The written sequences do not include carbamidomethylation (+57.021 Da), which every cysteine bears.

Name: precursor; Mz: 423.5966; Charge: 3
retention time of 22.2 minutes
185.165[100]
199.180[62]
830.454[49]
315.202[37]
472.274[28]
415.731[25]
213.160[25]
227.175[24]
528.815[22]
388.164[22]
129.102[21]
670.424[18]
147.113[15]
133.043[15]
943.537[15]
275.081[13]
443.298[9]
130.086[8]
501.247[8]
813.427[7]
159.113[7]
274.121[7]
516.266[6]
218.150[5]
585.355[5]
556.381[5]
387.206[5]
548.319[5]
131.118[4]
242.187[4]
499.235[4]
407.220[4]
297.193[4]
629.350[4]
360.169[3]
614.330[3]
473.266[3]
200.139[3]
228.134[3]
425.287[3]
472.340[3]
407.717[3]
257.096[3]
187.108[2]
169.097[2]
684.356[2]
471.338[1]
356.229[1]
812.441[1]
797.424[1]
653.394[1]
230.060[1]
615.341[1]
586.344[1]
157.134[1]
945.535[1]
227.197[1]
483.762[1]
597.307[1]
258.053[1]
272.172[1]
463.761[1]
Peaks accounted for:
147.113  y1 +K
218.150  y2 +A
315.202  y3 +P
443.298  y4 +K
556.381  y5 +L
670.424  y6 +N
830.454  y7 +C
415.731  y7^2
943.537  y8 +L
472.274  y8^2
528.815  y9^2 +L
585.355  y10^2 +I
213.160  b2 +VI
129.102  y1-18
130.086  y1-17
200.139  y2-18
297.193  y3-18
425.287  y4-18
653.394  y6-17
813.427  y7-17
407.220  y7-17^2
463.761  y8-17^2
185.165  a2
169.097  internal-PA
199.180  internal-IL-28
227.175  internal-IL
228.134  internal-NL
242.187  internal-LK
274.121  internal-LC
275.081  internal-CN
356.229  internal-NLK
387.206  internal-LLC
388.164  internal-LCN
501.247  internal-LLCN
133.043  imm(C(cam))
ID: VILLCNLKPAK
Conf.: 99%
Mods: only the fixed ones
Chemical formula: C58H105N15O14S
Explained intensity: 89%
Bond coverage: 10 of 10
Source protein: Aminoacyl tRNA synthase complex-interacting multifunctional protein 1 (AIMP1, Q12904)
Measured neutral mass: 1267.768 Da
Residues whose order the peaks leave open: none

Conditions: The sample material stems from Homo sapiens. Recorded for this sample: run type: fraction series; strain: Hep3B; material: cells; health: hepatocellular carcinoma; method: Q Exactive, data-dependent LC-MS/MS; fraction: fraction 21. Frag. method: HCD.